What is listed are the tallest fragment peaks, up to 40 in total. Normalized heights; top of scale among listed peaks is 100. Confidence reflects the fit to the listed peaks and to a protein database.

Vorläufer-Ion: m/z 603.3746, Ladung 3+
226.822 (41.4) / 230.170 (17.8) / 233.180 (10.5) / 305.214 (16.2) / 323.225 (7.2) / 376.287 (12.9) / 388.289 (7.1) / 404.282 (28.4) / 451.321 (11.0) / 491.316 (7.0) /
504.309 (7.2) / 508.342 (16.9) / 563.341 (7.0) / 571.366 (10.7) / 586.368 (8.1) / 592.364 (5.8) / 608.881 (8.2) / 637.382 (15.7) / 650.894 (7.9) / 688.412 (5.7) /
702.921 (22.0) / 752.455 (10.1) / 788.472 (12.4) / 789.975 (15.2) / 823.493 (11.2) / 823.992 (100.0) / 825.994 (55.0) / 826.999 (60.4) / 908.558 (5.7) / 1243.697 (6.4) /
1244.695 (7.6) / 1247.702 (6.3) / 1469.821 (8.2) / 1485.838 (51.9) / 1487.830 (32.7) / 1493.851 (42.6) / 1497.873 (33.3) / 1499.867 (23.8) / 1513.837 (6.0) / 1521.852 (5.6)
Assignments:
451.321: y1 +K[TMTpro]
508.342: y2 +G
637.382: y3 +E
608.881: y5++ +FK[TMTpro]
702.921: y7++ +ST
404.282: b1 +[TMTpro]-V
491.316: b2 +S
592.364: b3 +T
586.368: b5++ +FK[TMTpro]
650.894: b6++ +E
376.287: a1
305.214: tag ion
Hits:
#1 [TMTpro]-VSTFK[TMTpro]EGK[TMTpro], probability 99%
Modified residues: a TMTpro tag on the N-terminus, a TMTpro tag on K5 and a TMTpro tag on K8 | Calculated monoisotopic mass: 1807.1025 Da | Share of listed intensity explained: 21% | Residues whose order the peaks leave open: F4-K5

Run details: The peptides result from digestion with trypsin. Measurements were performed with Orbitrap Fusion Lumos as the instrument.